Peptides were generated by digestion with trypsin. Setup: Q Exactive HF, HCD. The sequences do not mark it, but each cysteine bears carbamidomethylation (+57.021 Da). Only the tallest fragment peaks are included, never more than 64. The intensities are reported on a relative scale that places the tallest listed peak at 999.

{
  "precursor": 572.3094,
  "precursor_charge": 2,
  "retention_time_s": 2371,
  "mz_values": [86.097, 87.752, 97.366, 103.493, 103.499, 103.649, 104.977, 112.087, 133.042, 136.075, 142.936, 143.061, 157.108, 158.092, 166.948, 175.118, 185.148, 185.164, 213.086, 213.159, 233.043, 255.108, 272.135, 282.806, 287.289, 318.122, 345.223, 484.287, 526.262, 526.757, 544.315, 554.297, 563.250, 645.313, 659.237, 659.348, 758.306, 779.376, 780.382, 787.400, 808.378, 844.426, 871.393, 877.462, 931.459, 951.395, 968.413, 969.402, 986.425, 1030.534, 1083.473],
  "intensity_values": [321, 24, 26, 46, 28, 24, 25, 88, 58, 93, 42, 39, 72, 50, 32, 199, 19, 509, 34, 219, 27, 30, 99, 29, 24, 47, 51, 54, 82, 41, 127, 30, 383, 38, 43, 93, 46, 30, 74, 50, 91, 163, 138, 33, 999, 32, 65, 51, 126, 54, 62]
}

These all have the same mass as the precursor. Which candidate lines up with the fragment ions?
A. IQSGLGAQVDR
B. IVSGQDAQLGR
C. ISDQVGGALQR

Answer B: IVSGQDAQLGR. Matched fragment ions of the b and y series: 2 for A, 9 for B and 3 for C.

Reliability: 99%
Labelled peaks: immonium L/I 86.097, immonium R-NH3 112.087, y1-H2O+ 157.108, y1-NH3+ 158.092, y1+ 175.118, a2+ 185.164, b2+ 213.159, y3+ 345.223, y5+ 544.315, y6+ 659.348, y7+ 787.400, y8+ 844.426, y9+ 931.459, y10+ 1030.534